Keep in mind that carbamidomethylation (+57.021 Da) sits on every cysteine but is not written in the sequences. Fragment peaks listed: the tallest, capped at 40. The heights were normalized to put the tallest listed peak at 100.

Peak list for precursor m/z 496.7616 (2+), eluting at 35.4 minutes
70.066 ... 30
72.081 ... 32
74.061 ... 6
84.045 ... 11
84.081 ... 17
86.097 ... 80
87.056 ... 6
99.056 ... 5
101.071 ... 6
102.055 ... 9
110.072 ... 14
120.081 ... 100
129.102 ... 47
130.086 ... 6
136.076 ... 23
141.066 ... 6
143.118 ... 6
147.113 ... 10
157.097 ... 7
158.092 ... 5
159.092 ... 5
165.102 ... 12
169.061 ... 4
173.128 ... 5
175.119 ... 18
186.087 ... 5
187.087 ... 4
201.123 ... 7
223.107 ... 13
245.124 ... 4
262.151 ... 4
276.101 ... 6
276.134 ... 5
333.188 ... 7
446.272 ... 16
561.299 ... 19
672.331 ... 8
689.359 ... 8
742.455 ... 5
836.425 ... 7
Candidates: {"GVFQDIASR": 0.99}
Mods: none
Error: -0.0 ppm
Matched intensity: 65%
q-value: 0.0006
What each peak is: 72.081 (imm V) | 84.045 (imm Q-NH3) | 86.097 (imm L/I) | 101.071 (imm Q) | 120.081 (imm F) | 129.102 (a2) | 157.097 (b2) | 158.092 (y1-NH3) | 175.119 (y1) | 245.124 (y2-NH3) | 262.151 (y2) | 276.134 (int FQ) | 333.188 (y3) | 446.272 (y4) | 561.299 (y5) | 672.331 (y6-NH3) | 689.359 (y6) | 836.425 (y7)

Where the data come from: Protein cleavage by trypsin. Fragmented by HCD.